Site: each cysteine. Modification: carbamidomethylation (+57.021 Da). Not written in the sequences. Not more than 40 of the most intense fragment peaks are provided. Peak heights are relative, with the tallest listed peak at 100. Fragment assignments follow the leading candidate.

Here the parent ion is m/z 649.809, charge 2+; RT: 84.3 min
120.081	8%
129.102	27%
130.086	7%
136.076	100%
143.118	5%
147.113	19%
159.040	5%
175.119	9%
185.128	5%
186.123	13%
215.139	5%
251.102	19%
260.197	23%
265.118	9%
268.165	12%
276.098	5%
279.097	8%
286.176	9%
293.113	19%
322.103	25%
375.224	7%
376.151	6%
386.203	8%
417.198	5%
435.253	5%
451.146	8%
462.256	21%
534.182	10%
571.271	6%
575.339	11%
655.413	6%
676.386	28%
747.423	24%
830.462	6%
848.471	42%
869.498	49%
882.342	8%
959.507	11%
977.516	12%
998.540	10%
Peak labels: 129.102 = y1-H2O, 130.086 = y1-NH3, 136.076 = imm Y, 147.113 = y1, 159.040 = b1, 215.139 = int. TL, 260.197 = y2, 265.118 = int. YE-CO, 268.165 = int. ATL-H2O, 286.176 = int. ATL, 293.113 = int. YE, 322.103 = b2, 375.224 = y3, 417.198 = int. TLSD, 451.146 = b3, 462.256 = y4, 534.182 = b4-H2O, 575.339 = y5, 676.386 = y6, 747.423 = y7, 830.462 = y8-H2O, 848.471 = y8, 959.507 = y9-H2O, 977.516 = y9
Ranking:
1. [Carbamyl]-DYETATLSDIK, high, 85%
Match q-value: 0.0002
Taxon: Homo sapiens
Order not fixed by the main ion series: none

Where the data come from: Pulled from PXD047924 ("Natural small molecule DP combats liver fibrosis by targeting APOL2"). Organism(s): Homo sapiens. Conditions of this sample: strain: LX-2; material: hepatic stellate cells (live-cell labeling); comparison: 10 µM DP-PT probe versus no-probe control. The enzyme used for digestion was trypsin. Instrument: Q Exactive, HCD.